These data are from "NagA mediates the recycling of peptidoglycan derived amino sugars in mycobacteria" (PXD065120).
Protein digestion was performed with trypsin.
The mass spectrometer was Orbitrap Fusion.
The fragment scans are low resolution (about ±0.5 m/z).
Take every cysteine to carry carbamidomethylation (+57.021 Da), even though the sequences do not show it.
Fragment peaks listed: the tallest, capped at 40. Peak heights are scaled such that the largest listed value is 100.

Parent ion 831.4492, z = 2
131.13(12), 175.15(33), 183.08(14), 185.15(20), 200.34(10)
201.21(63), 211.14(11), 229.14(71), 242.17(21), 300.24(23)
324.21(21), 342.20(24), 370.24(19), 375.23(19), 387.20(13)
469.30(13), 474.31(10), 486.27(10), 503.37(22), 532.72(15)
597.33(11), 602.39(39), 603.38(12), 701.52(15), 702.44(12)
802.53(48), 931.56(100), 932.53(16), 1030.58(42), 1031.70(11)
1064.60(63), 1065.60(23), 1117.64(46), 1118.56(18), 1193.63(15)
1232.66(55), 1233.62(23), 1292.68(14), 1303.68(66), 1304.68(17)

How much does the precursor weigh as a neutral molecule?
It is 1660.884 Da, since (m/z − 1.00728) × 2 gives that value.

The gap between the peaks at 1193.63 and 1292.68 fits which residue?
They sit 99.05 apart, and that matches valine (V) (residue mass 99.07).

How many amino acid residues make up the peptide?
The peptide is 13 residues long.

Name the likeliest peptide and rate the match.
LQQVEPGHLWWIR, 0.99

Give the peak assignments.
175.15	y1
242.17	b2
342.20	a3
370.24	b3
469.30	b4
474.31	y3
532.72	y8(2+)
597.33	y9(2+)
1064.60	y8
1065.60	y8 iso1
1193.63	y9
1292.68	y10

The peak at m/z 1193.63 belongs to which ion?
At m/z 1193.63 the ion is y9, which denotes the last 9 residues (EPGHLWWIR), charge 1+.

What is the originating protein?
glycogen phosphorylase (MSMEG_4915, A0R1Y2), residues 457 to 469.

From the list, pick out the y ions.
y1, y3, y8, y9 and y10.

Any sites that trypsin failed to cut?
No site was missed.